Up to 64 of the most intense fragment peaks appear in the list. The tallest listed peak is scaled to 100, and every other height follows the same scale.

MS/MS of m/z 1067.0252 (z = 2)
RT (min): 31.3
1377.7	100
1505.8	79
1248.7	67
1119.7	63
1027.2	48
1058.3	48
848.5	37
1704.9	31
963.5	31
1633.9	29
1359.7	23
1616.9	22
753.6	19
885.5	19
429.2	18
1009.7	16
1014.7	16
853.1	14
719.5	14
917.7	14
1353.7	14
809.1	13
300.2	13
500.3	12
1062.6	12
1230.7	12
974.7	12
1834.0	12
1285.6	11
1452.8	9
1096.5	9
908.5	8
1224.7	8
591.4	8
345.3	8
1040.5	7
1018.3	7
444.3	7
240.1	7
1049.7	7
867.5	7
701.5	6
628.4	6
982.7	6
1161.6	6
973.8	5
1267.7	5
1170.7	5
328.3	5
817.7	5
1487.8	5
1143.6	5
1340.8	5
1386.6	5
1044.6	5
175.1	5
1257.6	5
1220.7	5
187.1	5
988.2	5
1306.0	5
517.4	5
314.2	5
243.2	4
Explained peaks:
175.1	y1 +R
345.3	y3 +GI
444.3	y4 +V
591.4	y5 +F
719.5	y6 +Q
848.5	y7 +E
963.5	y8 +D
1062.6	y9 +V
1119.7	y10 +G
1248.7	y11 +E
1377.7	y12 +E
1505.8	y13 +K
753.6	y13^2
1633.9	y14 +Q
817.7	y14^2
1704.9	y15 +A
853.1	y15^2
1834.0	y16 +E
917.7	y16^2
1009.7	y18^2 +AL
187.1	b2 +DA
300.2	b3 +L
429.2	b4 +E
500.3	b5 +A
628.4	b6 +Q
885.5	b8 +KE
1014.7	b9 +E
1170.7	b11 +GV
1285.6	b12 +D
328.3	y3-NH3
701.5	y6-H2O
1044.6	y9-H2O
1230.7	y11-H2O
1359.7	y12-H2O
1487.8	y13-H2O
1616.9	y14-NH3
908.5	y16-H2O^2
867.5	b8-H2O
1267.7	b12-H2O
1257.6	a12
1386.6	a13
1058.3	p-H2O^2
Suggested sequence: DALEAQKEEGVDEQFVGIR 99%
PTMs: none; Error: -1.3 ppm; Share of listed intensity explained: 81%; Bond coverage: 17 of 18; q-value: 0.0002; Measured neutral mass: 2132.036 Da; Order not fixed by the main ion series: G17-I18

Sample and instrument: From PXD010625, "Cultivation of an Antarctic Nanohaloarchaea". Experimental condition: run type: fraction series; organism: Candidatus Nanohaloarchaeum antarcticus with Halorubrum lacusprofundi (enrichment co-culture); material: cells (whole cell protein extract); extract: SDS-PAGE gel slice, in-gel trypsin digest; fraction: gel slice 52-95 kDa. Peptides were generated by digestion with trypsin. Note that the instrument was Orbitrap Fusion Lumos. Low-resolution MS/MS; allow 0.5 m/z on fragment masses.